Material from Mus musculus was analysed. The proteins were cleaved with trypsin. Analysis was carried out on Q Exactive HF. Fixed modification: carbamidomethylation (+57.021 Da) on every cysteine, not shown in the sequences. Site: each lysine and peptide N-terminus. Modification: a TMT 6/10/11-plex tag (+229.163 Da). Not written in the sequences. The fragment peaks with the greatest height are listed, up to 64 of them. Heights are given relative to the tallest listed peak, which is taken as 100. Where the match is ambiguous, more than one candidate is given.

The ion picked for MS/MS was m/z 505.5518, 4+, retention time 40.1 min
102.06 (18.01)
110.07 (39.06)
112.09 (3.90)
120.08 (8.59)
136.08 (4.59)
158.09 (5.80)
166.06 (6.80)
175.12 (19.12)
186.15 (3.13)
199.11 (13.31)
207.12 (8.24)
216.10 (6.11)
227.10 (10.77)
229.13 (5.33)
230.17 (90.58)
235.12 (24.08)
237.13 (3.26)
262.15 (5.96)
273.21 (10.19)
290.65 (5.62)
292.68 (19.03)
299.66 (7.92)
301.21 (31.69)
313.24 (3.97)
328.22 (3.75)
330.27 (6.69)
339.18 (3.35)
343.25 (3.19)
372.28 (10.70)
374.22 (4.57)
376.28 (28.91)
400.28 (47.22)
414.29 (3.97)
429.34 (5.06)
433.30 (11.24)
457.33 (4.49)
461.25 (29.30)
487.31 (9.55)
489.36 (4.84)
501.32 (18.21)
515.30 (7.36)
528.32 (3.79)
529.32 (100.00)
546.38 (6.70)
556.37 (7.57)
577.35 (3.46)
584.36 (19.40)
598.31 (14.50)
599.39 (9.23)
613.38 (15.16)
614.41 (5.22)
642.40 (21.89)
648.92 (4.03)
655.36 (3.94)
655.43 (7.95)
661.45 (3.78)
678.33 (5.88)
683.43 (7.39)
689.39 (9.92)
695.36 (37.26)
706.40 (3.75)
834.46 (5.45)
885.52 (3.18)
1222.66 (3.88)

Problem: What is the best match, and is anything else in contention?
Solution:
- AVEIPEKVPHSQAR (99%)

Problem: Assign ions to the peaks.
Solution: 102.06 is Imm-E, 110.07 is Imm-H, 112.09 is Imm-R-NH3, 158.09 is y1-NH3, 175.12 is y1, 199.11 is internal PE-CO, 207.12 is internal PH-CO, 216.10 is internal SQ, 227.10 is internal PE, 229.13 is y2-NH3, 230.17 is cleaved tag, 235.12 is internal PH, 273.21 is a1, 290.65 is y5-H2O 2+, 299.66 is y5 2+, 301.21 is b1, 339.18 is y6-H2O 2+, 372.28 is a2, 374.22 is y3, 400.28 is b2, 429.34 is internal KV-CO, 457.33 is internal KV, 461.25 is y4, 487.31 is internal EK, 501.32 is a3, 529.32 is b3, 584.36 is internal PEK, 598.31 is y5, 613.38 is b7 2+, 614.41 is a4, 642.40 is b4, 678.33 is y6-NH3, 683.43 is internal PEKV, 689.39 is y10 2+, 695.36 is y6

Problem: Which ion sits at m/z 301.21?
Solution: Identity of m/z 301.21: b1 - the first residue (A), charge 1+.

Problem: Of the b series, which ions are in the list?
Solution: b1, b2, b3, b4 and b7.

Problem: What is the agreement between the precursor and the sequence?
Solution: Calc. m/z 505.5492, error +5.1 ppm.